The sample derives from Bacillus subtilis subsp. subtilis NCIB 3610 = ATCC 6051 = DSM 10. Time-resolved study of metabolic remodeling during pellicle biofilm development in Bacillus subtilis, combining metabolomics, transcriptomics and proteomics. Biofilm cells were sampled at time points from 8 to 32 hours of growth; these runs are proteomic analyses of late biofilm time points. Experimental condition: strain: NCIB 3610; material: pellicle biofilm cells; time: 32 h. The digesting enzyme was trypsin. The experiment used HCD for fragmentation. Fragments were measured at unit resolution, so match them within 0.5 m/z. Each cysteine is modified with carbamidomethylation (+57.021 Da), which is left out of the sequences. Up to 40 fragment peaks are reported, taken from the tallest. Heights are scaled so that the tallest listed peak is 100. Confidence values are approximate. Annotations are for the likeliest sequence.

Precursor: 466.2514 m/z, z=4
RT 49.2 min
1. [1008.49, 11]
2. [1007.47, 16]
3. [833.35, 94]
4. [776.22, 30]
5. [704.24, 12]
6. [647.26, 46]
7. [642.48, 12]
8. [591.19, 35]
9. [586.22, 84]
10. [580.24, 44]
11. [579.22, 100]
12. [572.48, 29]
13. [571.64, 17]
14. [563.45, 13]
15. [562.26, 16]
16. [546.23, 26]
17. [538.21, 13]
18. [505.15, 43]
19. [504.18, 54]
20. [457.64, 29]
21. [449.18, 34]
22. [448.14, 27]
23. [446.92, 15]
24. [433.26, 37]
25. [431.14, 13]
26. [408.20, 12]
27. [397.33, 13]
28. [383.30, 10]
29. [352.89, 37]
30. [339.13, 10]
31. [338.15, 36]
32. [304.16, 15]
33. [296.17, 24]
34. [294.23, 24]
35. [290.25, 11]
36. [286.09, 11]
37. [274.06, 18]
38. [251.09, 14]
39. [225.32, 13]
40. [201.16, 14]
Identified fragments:
338.15  y2
579.22  y4
290.25  y4(2+)
397.33  b7(2+)
446.92  b8(2+)
1007.47  b9
504.18  b9(2+)
586.22  b10(2+)
642.48  b11(2+)
448.14  y3-H2O
562.26  y4-NH3
580.24  y4 13C
1008.49  b9 13C
Rank 1: LADKHDIVDYILQYR (near certain)
Taxon: Bacillus subtilis
Order taken from the database: L1-I7, L12-Q13, Y14-R15